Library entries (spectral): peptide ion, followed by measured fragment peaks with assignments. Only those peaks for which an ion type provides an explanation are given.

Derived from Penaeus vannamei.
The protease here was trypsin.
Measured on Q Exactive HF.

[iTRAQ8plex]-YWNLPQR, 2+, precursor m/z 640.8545
    136.076=38 = immonium Y
    159.091=45 = immonium W
    175.119=100 = y1+
    383.204=48 = y3-NH3+
    400.231=33 = y3+
    468.273=44 = b1+
    768.398=25 = b3+
    813.440=45 = y6+
Confidence: fairly confident